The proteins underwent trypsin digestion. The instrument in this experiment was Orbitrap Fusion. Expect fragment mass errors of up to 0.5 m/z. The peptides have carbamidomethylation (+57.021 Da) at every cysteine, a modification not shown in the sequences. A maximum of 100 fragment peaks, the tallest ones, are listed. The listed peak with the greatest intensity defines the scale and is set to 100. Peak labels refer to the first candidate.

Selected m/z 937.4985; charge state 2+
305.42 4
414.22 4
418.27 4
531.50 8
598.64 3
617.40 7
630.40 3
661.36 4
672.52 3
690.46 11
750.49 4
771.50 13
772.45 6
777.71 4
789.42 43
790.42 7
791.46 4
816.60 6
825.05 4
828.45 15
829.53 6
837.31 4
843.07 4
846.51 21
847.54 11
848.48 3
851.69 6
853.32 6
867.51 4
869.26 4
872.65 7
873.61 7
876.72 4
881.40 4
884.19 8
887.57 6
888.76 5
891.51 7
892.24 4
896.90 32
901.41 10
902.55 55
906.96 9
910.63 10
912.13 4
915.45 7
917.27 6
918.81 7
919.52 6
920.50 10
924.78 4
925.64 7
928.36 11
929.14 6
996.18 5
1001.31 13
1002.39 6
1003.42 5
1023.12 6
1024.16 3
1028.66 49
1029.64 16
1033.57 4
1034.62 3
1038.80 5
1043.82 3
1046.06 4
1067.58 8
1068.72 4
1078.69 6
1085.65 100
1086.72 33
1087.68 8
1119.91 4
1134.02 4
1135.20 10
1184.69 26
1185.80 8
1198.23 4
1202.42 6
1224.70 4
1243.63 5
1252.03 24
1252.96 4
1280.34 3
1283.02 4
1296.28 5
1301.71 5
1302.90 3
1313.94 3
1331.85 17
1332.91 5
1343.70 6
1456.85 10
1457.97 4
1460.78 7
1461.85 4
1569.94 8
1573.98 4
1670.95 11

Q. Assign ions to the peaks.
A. 418.27 y4; 531.50 y5; 630.40 y6; 816.60 y8; 1028.66 y10; 1085.65 y11; 1184.69 y12; 1331.85 y13; 1460.78 y14; 1573.98 y15; 414.22 b4; 690.46 b6; 789.42 b7; 846.51 b8; 1343.70 b13; 1456.85 b14; 1569.94 b15; 1670.95 b16; 1067.58 y11-H2O; 771.50 b7-H2O; 828.45 b8-H2O; 925.64 b9-H2O; 928.36 precursor-H2O²⁺; 790.42 b7 isotope; 847.54 b8 isotope; 1029.64 y10 isotope; 1086.72 y11 isotope; 1185.80 y12 isotope; 1332.91 y13 isotope; 1457.97 b14 isotope; 1461.85 y14 isotope

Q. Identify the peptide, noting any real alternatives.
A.
* TAQLEFVGPDGEVILTGK | high

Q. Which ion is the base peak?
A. That's y11 at m/z 1085.65, in other words the last 11 residues (GPDGEVILTGK), charge 1+.

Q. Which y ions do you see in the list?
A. y4, y5, y6, y8, y10, y11, y12, y13, y14 and y15.

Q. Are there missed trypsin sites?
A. The peptide contains none.